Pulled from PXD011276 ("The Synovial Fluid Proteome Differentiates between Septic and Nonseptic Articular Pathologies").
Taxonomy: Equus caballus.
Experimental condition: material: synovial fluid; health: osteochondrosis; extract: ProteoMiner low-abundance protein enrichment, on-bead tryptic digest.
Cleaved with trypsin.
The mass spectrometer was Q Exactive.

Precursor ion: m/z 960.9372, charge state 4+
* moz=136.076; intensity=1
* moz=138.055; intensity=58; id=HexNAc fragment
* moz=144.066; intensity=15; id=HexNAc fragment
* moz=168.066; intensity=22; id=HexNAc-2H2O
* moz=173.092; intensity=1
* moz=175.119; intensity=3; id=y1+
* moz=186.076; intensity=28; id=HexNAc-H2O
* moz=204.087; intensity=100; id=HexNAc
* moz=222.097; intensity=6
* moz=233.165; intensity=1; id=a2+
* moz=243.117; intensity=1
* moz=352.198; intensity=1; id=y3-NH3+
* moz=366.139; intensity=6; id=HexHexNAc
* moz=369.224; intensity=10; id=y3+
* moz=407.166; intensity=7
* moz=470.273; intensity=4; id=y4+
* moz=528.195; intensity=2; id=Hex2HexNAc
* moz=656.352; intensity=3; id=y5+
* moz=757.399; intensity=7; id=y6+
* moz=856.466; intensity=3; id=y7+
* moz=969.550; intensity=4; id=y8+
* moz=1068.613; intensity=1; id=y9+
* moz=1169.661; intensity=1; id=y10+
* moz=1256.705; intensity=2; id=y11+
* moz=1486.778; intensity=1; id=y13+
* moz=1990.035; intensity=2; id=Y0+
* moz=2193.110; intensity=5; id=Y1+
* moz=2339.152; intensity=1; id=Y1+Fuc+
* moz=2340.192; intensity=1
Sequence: FIN[Glycan:HexNAc6Hex3Fuc1]ETESTVIVTWTPPR
Match confidence: fairly high, 90%
Alternative assignments: none close
Modified residues: an N-glycan of composition HexNAc6Hex3Fuc1 on N3
Calculated mass: 3839.7134 Da
Precursor mass error: +1.6 ppm
Explained intensity: 94%
Backbone bonds with an ion: 11 of 16
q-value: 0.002
Organism: Equus caballus
Residues whose order the peaks leave open: F1-E4, T5-E6